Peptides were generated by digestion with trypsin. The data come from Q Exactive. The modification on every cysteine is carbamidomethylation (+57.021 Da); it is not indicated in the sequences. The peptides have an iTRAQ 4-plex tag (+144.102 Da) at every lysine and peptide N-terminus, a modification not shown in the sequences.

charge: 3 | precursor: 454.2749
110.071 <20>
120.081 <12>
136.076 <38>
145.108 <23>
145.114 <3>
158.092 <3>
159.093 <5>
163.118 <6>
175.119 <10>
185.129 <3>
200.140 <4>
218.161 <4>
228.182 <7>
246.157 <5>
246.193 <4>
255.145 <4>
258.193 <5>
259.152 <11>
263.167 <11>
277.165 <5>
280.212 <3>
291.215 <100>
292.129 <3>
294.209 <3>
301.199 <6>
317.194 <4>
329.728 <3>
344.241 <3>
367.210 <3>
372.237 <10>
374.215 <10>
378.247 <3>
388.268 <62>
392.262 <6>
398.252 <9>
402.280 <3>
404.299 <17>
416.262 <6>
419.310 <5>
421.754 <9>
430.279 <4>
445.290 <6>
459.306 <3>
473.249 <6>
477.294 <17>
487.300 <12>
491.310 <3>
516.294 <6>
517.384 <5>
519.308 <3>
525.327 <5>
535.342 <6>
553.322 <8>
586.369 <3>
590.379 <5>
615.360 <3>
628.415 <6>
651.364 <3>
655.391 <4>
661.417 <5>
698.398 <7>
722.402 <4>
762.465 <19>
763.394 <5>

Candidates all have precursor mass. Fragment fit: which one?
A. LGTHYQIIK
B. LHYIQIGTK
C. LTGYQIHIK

Choice A, LGTHYQIIK. b and y ions matched: 7 for A, 3 for B and 4 for C.

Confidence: 90%
Peak assignments: 291.215: y1 +K, 404.299: y2 +I, 517.384: y3 +I, 258.193: b1 +L, 416.262: b3 +GT, 553.322: b4 +H, 277.165: b4++, 628.415: y4-NH3, 398.252: b3-H2O, 388.268: a3, 525.327: a4, 292.129: int(YQ), 110.071: imm(H), 136.076: imm(Y), 145.108: cleaved tag